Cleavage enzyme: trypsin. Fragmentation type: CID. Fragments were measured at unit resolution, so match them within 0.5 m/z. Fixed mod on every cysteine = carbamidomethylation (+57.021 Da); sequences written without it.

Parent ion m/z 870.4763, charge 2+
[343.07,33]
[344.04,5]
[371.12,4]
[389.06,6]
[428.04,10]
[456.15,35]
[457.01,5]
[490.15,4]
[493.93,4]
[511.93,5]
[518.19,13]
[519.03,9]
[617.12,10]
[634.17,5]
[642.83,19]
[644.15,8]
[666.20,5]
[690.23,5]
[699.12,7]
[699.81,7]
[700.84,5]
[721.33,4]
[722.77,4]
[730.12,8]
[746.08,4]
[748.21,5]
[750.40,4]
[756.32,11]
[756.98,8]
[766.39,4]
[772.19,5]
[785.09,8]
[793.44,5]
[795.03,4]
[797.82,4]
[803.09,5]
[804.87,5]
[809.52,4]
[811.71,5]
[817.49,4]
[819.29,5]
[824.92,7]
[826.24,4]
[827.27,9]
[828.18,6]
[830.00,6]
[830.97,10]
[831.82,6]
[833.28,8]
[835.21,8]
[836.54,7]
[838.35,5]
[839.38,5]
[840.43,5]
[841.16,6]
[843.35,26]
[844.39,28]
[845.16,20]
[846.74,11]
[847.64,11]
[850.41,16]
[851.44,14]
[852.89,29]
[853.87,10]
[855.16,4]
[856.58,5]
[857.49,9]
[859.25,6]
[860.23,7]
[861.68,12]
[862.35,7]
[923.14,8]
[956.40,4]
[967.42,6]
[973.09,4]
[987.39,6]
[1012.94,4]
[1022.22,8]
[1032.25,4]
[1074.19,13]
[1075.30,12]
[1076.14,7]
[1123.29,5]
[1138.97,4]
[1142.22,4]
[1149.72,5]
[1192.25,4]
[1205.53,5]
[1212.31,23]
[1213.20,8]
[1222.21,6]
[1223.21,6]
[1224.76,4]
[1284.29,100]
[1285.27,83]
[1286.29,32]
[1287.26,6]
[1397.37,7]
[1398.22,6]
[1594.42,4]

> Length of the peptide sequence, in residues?
15 amino acid residues.

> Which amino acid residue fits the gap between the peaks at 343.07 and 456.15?
Gap: 113.08 | Match: leucine or isoleucine (L/I) | Residue mass: 113.08

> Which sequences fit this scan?
DLNLPISQELVEELK - 99%

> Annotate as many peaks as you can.
* 389.06 = y3
* 518.19 = y4
* 617.12 = y5
* 730.12 = y6
* 859.25 = y7
* 987.39 = y8
* 1074.19 = y9
* 1284.29 = y11
* 642.83 = y11(2+)
* 756.32 = y13(2+)
* 343.07 = b3
* 456.15 = b4
* 666.20 = b6
* 371.12 = y3-18
* 1205.53 = b11-17
* 428.04 = a4
* 861.68 = precursor-18(2+)
* 457.01 = b4 M+1
* 1285.27 = y11 M+1

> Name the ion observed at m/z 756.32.
The ion y13(2+) accounts for m/z 756.32: the last 13 residues (NLPISQELVEELK), charge 2+.

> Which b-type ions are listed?
b3, b4 and b6.

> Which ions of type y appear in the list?
y3, y4, y5, y6, y7, y8, y9, y11 and y13.

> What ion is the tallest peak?
The identity of the m/z 1284.29 peak is y11: the last 11 residues (PISQELVEELK), charge 1+.